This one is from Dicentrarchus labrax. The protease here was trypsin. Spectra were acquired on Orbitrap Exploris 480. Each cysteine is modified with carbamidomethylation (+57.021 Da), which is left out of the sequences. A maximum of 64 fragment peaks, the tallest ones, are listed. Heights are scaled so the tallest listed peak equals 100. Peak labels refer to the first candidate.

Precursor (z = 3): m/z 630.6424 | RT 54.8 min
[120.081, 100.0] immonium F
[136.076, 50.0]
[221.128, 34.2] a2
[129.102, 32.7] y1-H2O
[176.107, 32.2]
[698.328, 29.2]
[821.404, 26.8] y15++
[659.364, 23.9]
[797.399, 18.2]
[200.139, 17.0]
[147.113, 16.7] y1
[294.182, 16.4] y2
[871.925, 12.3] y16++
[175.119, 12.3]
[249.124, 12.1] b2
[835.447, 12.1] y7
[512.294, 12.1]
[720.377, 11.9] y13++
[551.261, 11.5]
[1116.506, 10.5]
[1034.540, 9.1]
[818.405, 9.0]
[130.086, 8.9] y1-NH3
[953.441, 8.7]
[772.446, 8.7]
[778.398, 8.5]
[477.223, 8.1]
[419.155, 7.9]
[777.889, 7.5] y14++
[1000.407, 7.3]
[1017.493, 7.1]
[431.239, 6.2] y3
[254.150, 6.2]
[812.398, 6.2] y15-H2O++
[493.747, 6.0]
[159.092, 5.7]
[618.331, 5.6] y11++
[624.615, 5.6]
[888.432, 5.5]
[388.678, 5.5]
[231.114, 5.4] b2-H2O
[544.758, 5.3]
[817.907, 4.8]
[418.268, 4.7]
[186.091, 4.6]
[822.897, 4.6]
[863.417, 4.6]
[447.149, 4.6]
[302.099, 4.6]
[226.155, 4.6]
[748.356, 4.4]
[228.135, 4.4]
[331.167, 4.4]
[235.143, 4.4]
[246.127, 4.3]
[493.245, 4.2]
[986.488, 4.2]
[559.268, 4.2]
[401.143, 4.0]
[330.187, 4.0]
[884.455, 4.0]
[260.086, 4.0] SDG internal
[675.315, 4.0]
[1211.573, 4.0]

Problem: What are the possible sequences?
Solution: FTSDGFGTNKGFSLHFK, high, 99%
Probable second peptide in the scan: EDGYVFSSAMR (2+), giving y1 at 175.119 | b3 at 302.099 | y5 at 551.261 | y6 at 698.328 | y7 at 797.399